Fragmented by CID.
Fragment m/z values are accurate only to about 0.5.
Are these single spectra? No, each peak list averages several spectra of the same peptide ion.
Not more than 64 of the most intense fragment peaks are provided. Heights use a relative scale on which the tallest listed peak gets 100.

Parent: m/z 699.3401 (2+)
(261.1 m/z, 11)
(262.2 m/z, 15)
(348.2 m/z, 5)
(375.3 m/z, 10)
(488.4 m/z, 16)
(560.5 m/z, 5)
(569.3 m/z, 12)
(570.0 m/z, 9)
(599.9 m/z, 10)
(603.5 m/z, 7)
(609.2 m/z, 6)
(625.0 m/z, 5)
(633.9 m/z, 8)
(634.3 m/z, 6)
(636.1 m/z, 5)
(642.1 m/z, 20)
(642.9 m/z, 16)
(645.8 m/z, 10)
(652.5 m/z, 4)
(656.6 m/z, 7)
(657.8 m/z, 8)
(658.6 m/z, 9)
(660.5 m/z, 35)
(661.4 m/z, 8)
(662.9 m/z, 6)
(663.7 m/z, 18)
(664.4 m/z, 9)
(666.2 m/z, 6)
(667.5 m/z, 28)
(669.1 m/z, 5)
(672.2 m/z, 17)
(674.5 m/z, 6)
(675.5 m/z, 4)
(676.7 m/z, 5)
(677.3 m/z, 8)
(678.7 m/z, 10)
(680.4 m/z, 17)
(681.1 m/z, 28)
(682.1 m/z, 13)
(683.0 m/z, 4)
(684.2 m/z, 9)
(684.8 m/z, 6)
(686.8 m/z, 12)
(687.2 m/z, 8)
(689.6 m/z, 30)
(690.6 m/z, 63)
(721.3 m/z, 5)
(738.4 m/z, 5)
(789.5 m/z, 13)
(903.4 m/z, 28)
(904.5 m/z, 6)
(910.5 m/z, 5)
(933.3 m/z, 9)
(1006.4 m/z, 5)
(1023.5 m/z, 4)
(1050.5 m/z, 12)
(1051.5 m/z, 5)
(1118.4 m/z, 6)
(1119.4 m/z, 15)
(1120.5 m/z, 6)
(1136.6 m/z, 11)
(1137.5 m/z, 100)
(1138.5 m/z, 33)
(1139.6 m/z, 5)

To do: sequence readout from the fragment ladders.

The precursor at m/z 699.3401, charge 2+, has a neutral mass of 1396.666 Da.

The y series is read from the C-terminus and starts from water plus a proton (19.018):
y2 262.2: +243.2 = possibly D + K/Q, or E + N, or G + W, or R + S (order not shown)
y3 375.3: +113.1 = L/I
y4 488.4: +113.1 = L/I
y5 603.5: +115.1 = D
y6 660.5: +57.0 = G
y7 789.5: +129.0 = E
y8 903.4: +113.9 = N
y9 1050.5: +147.1 = F
y10 1137.5: +87.0 = S
Gap from the last y ion to MH+: 260.2 = possibly E + M, or F + L/I, or L/I + M(+15.99), or P + Y (order not shown)

Starting from a proton (1.007), the b series reads from the N-terminus:
b2 261.1: +260.1 = possibly E + M, or F + L/I, or L/I + M(+15.99), or P + Y (order not shown)
b3 348.2: +87.1 = S
b5 609.2: +261.0 = possibly F + N, or M(+15.99) + N (order not shown)
b6 738.4: +129.2 = E
b8 910.5: +172.1 = possibly A + T, or D + G (order not shown)
b9 1023.5: +113.0 = L/I
b10 1136.6: +113.1 = L/I
MH+ less water exceeds the last b ion by 243.1, corresponding to possibly D + K/Q, or E + N, or G + W, or R + S (order not shown)

What the steps support is [260.1 Da]SFNEGDLL[243.2 Da]; they leave the rest open. Read L as L or I.

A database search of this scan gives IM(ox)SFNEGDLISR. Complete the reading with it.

IM(ox) weighs 260.119, for the gap of 260.1.
SR weighs 243.133, for the gap of 243.2.
Total: 1396.666 Da calculated, 1396.666 Da from the precursor.

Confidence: confident, 99%
Labelled peaks:
261.1: b2
262.2: y2
348.2: b3
375.3: y3
488.4: y4
569.3: y10 2+
603.5: y5
609.2: b5
660.5: y6
661.4: y6 M+1
690.6: precursor-H2O 2+
721.3: b6-NH3
738.4: b6
789.5: y7
903.4: y8
904.5: y8 M+1
910.5: b8
1006.4: b9-NH3
1023.5: b9
1050.5: y9
1051.5: y9 M+1
1119.4: b10-NH3 or y10-H2O
1136.6: b10
1137.5: y10
1138.5: y10 M+1